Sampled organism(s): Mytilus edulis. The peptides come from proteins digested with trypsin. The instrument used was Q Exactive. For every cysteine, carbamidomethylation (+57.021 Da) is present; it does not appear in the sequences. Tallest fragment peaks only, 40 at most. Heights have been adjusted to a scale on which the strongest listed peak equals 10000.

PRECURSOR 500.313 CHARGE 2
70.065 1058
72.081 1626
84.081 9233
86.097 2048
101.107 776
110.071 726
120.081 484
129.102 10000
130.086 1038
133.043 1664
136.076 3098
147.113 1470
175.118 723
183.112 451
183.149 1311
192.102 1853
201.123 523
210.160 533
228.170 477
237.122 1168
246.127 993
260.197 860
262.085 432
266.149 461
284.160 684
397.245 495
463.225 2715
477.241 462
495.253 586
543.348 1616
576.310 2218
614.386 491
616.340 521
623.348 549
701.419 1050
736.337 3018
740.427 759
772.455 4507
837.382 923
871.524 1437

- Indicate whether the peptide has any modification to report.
  No, nothing to report.

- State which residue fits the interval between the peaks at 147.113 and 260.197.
  A difference of 113.084 is observed; it matches leucine or isoleucine (L/I), residue mass 113.084.

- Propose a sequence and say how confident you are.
  KVASAPSVIK
Confidence: secure

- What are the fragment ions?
  70.065 (Imm-P); 72.081 (Imm-V); 84.081 (Imm-K-NH3); 86.097 (Imm-L/I); 101.107 (a1); 129.102 (y1-H2O); 130.086 (y1-NH3); 147.113 (y1); 210.160 (b2-H2O); 228.170 (b2); 260.197 (y2); 266.149 (int. PSV-H2O); 284.160 (int. PSV); 397.245 (int. PSVI); 543.348 (y5); 614.386 (y6); 623.348 (b7-H2O); 701.419 (y7); 740.427 (b8); 772.455 (y8); 871.524 (y9)

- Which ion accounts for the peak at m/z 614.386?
  m/z 614.386 is identified as y6, representing the last 6 residues (APSVIK), charge 1+.

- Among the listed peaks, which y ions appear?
  y1, y2, y5, y6, y7, y8 and y9.